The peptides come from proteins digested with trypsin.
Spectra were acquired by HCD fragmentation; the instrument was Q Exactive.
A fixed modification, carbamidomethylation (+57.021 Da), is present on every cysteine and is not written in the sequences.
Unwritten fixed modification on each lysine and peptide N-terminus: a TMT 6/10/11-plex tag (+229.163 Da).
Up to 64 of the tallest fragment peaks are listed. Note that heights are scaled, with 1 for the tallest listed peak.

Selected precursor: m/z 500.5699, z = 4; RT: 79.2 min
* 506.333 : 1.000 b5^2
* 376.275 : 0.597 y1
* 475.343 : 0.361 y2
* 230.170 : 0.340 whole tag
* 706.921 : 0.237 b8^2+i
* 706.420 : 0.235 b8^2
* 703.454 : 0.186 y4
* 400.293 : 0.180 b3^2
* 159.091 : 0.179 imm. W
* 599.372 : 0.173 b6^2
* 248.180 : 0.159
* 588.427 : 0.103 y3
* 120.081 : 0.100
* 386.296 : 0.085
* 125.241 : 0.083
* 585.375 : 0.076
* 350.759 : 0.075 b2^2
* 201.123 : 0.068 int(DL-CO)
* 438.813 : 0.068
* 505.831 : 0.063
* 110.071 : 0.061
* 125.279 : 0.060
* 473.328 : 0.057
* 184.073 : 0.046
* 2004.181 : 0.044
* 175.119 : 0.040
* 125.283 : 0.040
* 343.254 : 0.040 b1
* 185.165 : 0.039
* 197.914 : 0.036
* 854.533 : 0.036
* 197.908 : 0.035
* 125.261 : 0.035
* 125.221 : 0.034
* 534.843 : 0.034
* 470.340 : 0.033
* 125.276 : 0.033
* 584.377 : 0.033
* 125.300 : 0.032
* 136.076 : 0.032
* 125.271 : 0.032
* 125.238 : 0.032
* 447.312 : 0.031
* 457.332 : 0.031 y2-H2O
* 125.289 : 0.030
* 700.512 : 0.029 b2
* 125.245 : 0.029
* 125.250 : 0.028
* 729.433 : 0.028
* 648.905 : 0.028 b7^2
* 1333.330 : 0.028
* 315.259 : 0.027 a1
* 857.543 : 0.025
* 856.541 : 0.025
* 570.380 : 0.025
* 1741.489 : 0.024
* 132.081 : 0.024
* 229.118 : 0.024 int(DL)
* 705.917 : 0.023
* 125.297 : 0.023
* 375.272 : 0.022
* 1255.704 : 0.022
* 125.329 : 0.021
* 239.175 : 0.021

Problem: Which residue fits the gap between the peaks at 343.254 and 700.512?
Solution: It works out to 357.258, which fits lysine (K) with a TMT 6/10/11-plex tag (residue mass 357.258).

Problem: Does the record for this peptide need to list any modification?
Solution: No, there is none to report.

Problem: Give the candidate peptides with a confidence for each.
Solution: {"LKVPDWVDLVK": "very high, 99%"}

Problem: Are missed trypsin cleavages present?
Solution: n = 1; after K2.

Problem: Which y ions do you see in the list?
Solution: y1, y2, y3 and y4.